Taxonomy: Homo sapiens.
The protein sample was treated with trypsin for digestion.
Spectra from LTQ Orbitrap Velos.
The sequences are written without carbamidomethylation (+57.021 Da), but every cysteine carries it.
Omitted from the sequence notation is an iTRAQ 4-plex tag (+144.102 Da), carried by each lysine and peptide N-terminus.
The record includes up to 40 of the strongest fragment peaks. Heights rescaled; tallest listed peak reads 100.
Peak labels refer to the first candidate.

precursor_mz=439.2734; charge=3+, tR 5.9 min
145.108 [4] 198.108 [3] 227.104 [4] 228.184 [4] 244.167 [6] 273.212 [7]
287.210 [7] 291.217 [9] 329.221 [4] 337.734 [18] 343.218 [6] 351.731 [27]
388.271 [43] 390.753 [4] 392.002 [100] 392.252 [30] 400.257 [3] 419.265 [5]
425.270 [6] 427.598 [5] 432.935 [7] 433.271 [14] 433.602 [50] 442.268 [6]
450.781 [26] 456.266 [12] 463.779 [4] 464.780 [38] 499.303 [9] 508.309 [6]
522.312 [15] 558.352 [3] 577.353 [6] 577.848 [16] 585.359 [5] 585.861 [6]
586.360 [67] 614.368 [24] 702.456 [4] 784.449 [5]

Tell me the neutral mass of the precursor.
1314.798 Da, where the mass equals 3 times (m/z − 1.00728).

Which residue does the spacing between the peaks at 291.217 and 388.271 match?
Peak-to-peak difference 97.054; matches proline (P), residue mass 97.053.

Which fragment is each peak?
| m/z | ion |
|---|---|
| 291.217 | y1 +K |
| 388.271 | y2 +P |
| 614.368 | y4 +PE |
| 508.309 | y6++ +KE |
| 287.210 | b2++ +RK |
| 702.456 | b3 +E |
| 351.731 | b3++ |
| 400.257 | b4++ +P |
| 464.780 | b5++ +E |
| 499.303 | y3-H2O |
| 343.218 | b3-NH3++ |
| 456.266 | b5-NH3++ |
| 433.271 | p-H2O+++ |
| 433.602 | p-NH3+++ |
| 227.104 | int EP |

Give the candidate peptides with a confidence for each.
RKEPEPK
Match confidence: almost certain